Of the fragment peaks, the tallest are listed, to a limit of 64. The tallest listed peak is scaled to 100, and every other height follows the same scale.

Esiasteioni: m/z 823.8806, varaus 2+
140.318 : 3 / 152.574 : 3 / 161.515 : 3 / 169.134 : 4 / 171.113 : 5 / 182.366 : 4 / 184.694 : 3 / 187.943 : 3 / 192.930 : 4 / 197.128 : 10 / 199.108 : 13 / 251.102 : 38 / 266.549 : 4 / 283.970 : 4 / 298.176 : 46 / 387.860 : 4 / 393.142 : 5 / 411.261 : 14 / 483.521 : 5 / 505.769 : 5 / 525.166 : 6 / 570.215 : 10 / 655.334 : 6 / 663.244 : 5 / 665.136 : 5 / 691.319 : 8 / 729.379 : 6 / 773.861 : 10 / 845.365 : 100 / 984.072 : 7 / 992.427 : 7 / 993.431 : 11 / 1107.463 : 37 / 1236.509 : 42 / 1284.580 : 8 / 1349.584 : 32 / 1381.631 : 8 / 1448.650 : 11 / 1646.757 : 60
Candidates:
#1 TPVLEDFPQNDDEK: fairly confident, 90%
Mods: none | Chemical formula: C71H107N17O28 | Theoretical neutral mass: 1645.7471 Da | Mass error: -0.3 ppm | Share of listed intensity explained: 71% | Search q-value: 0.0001 | Protein match: Condensin complex subunit 2 (Ncaph, Q8C156) | Neutral mass: 1645.747 Da
Annotated peaks: y7 845.365, p 1646.757, b3 298.176, y10 1236.509, y9 1107.463, y11 1349.584, b4 411.261, b2 199.108, y12 1448.650, internal PQNDD 570.215, internal PV 197.128, y8 992.427, b6 655.334, a2 171.113, internal PV-CO 169.134

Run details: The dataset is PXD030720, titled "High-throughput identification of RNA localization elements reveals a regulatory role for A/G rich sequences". This one is from Mus musculus. Enzyme used for proteolysis: trypsin. Acquisition instrument: Q Exactive HF. These are deconvoluted peaks, so an ion of higher charge, the precursor included, can appear at its 1+ m/z.